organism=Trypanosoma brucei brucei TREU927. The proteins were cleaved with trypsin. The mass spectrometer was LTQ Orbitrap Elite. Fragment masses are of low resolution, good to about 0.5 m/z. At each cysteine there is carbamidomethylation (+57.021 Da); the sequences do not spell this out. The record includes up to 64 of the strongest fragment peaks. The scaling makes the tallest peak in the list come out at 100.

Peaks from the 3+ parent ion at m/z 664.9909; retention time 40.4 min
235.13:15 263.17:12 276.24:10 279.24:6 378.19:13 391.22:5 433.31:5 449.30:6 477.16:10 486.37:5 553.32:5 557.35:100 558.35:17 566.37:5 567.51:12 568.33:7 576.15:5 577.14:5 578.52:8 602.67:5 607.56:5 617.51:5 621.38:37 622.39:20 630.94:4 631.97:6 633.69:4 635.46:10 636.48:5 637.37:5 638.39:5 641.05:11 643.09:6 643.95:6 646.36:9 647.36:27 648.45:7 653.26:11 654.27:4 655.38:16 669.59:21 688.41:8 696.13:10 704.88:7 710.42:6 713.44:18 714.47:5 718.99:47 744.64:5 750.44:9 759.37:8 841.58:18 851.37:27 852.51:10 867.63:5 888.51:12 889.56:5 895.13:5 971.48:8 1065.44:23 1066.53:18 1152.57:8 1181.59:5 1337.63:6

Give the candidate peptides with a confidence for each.
1) MAGQTGAAAETYQGVPVWR - 0.99

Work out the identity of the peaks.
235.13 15 unknown
263.17 12 unknown
276.24 10 unknown
279.24 6 y4^2+
378.19 13 unknown
391.22 5 unknown
433.31 5 unknown
449.30 6 unknown
477.16 10 unknown
486.37 5 b11-H2O^2+
553.32 5 y9^2+
557.35 100 y4
558.35 17 y4 iso1
566.37 5 unknown
567.51 12 unknown
568.33 7 unknown
576.15 5 unknown
577.14 5 unknown
578.52 8 unknown
602.67 5 unknown
607.56 5 unknown
617.51 5 b7
621.38 37 unknown
622.39 20 unknown
630.94 4 unknown
631.97 6 b13-H2O^2+
633.69 4 unknown
635.46 10 unknown
636.48 5 unknown
637.37 5 unknown
638.39 5 unknown
641.05 11 b13^2+
643.09 6 unknown
643.95 6 unknown
646.36 9 unknown
647.36 27 unknown
648.45 7 unknown
653.26 11 y11^2+
654.27 4 unknown
655.38 16 unknown
669.59 21 b14^2+
688.41 8 b8
696.13 10 unknown
704.88 7 unknown
710.42 6 unknown
713.44 18 y6
714.47 5 y6 iso1
718.99 47 b15^2+
744.64 5 unknown
750.44 9 unknown
759.37 8 b9
841.58 18 y7
851.37 27 unknown
852.51 10 unknown
867.63 5 y16^2+
888.51 12 b10
889.56 5 b10 iso1
895.13 5 unknown
971.48 8 b11-H2O
1065.44 23 unknown
1066.53 18 unknown
1152.57 8 b12
1181.59 5 unknown
1337.63 6 b14

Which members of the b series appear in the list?
b7, b8, b9, b10, b12, b13, b14 and b15.

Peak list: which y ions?
y4, y6, y7, y9, y11 and y16.